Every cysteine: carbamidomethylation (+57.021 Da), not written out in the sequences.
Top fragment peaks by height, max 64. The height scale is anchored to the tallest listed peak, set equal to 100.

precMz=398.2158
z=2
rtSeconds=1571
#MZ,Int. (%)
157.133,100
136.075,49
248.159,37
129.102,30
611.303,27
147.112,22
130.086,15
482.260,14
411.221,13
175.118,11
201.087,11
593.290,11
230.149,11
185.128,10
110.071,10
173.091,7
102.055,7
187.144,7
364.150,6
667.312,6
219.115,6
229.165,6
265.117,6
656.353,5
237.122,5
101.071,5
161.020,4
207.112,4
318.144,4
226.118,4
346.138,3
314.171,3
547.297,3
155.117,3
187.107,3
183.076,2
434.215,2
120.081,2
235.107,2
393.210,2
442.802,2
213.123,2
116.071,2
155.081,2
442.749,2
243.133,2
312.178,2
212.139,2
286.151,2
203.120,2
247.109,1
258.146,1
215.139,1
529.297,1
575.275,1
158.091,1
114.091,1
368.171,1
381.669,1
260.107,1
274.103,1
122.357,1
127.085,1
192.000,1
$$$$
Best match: AIEAYTK - 0.99
Mass error: -0.5 ppm
Intensity explained: 78%
Cleavages seen: 5 of 6
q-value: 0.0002
From protein: Tetratricopeptide repeat-like domain-containing protein (HMPREF9195_00139, A0AA87NU22)
Order taken from the database: A1-I2
Marked peaks: a2 at 157.133; immonium Y at 136.075; y2 at 248.159; y1-18 at 129.102; y5 at 611.303; y1 at 147.112; y1-17 at 130.086; y4 at 482.260; y3 at 411.221; int. EA at 201.087; y5-18 at 593.290; y2-18 at 230.149; b2 at 185.128; int. EA-28 at 173.091; immonium E at 102.055; int. EAY at 364.150; int. YT at 265.117; int. YT-28 at 237.122; int. AY-28 at 207.112; int. EAY-18 at 346.138; b3 at 314.171; int. EA-18 at 183.076; int. AY at 235.107; y3-18 at 393.210; int. IE at 243.133; int. YT-18 at 247.109; int. IE-28 at 215.139

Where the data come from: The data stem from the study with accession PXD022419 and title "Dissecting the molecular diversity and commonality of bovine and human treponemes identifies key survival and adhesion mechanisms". Recorded for this sample: material: cell pellet. Digestion protease: trypsin. Spectra were acquired on Q Exactive.